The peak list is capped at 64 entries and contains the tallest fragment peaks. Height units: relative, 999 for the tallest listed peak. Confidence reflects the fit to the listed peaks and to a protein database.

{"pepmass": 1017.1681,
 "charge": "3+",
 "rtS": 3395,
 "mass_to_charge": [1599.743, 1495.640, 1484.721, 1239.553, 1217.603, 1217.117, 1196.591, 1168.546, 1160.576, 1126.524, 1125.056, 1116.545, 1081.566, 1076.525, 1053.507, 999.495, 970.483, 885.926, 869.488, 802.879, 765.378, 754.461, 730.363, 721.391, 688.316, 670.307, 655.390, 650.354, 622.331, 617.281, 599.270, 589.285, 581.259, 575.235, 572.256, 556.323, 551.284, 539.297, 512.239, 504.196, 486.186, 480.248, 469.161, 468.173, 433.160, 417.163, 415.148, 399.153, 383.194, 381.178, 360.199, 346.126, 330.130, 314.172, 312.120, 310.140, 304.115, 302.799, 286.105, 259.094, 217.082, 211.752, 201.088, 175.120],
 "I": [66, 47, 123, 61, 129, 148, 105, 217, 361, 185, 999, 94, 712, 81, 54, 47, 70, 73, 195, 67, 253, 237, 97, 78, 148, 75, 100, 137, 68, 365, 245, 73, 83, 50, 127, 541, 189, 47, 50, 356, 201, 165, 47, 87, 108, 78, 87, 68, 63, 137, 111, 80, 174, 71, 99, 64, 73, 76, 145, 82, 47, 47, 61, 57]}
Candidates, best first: {"SSEEALIAPPDAVAVDC(cam)KDPDDVVPVGQR": "99%"}
Monoisotopic mass: 3048.4710 Da; Explained intensity: 76%; Cleavages seen: 18 of 28; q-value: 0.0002; Protein: Integral membrane protein 2B (Itm2b, Q5XIE8)
Peaks accounted for: 175.120 -> y(1); 360.199 -> y(3); 556.323 -> y(5); 655.390 -> y(6); 754.461 -> y(7); 869.488 -> y(8); 1081.566 -> y(10); 1196.591 -> y(11); 1484.721 -> y(13); 1599.743 -> y(14); 970.483 -> y(18)++; 1076.525 -> y(20)++; 1125.056 -> y(21)++; 1160.576 -> y(22)++; 1217.117 -> y(23)++; 304.115 -> b(3); 433.160 -> b(4); 504.196 -> b(5); 617.281 -> b(6); 730.363 -> b(7); 539.297 -> y(5)-NH3; 1116.545 -> y(21)-NH3++; 286.105 -> b(3)-H2O; 415.148 -> b(4)-H2O; 486.186 -> b(5)-H2O; 599.270 -> b(6)-H2O; 589.285 -> a(6); 201.088 -> int EA; 217.082 -> int SE; 259.094 -> int EE; 310.140 -> int PPD; 312.120 -> int EEA-H2O; 314.172 -> int EAL; 330.130 -> int EEA; 346.126 -> int SEE; 381.178 -> int APPD; 383.194 -> int PDAV; 417.163 -> int SEEA; 480.248 -> int PPDAV; 551.284 -> int PPDAVA

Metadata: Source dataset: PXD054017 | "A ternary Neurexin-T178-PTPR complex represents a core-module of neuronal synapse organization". The study covers Mus musculus and Rattus norvegicus. Proteins were cut into peptides with trypsin. Fragment ions were generated by HCD.